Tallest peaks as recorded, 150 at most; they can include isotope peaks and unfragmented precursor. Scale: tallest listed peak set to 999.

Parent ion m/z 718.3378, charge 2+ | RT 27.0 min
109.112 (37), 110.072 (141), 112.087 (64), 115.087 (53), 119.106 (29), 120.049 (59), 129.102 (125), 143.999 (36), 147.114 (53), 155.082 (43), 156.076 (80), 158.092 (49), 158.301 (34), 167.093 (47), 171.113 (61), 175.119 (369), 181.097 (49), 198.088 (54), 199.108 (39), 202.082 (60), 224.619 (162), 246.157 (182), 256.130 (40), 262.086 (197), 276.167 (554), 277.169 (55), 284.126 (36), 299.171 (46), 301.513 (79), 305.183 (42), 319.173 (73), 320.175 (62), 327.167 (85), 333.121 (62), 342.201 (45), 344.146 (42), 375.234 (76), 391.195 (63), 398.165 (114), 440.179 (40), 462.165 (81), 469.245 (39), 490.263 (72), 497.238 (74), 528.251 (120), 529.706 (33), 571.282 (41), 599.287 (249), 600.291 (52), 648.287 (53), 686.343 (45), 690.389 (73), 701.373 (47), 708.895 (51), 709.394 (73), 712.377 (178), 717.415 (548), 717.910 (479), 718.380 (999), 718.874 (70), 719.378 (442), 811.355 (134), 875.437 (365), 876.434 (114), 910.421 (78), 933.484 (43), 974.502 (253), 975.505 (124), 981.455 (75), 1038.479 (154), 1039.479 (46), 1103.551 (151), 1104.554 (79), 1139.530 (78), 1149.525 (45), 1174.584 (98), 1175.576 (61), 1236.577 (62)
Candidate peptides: {"GGM(ox)AEVYLAHDTR": "99%"}
Molecular formula: C60H94N18O21S; Mass error: +3.4 ppm; Share of listed intensity explained: 39%; Cleavages seen: 10 of 12; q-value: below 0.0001; Taxon: Streptomyces peucetius; Observed mass: 1434.661 Da; Order not shown by the fragments: G1-M3
Fragment annotation: {"110.072": "imm(H)", "112.087": "imm(R-NH3)", "158.092": "y1-NH3", "175.119": "y1", "198.088": "b3-CH4SO", "262.086": "b3", "276.167": "y2", "277.169": "y2 isotope", "333.121": "b4", "391.195": "y3", "398.165": "b5-CH4SO", "462.165": "b5", "497.238": "b6-CH4SO", "528.251": "y4", "599.287": "y5", "600.291": "y5 isotope", "712.377": "y6", "875.437": "y7", "876.434": "y7 isotope", "974.502": "y8", "975.505": "y8 isotope", "1103.551": "y9", "1104.554": "y9 isotope", "1174.584": "y10"}

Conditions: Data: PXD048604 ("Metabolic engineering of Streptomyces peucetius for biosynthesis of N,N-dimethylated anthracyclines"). Taxonomy: Streptomyces peucetius subsp. caesius. Enzyme: trypsin. Run on Q Exactive HF, fragmented with HCD.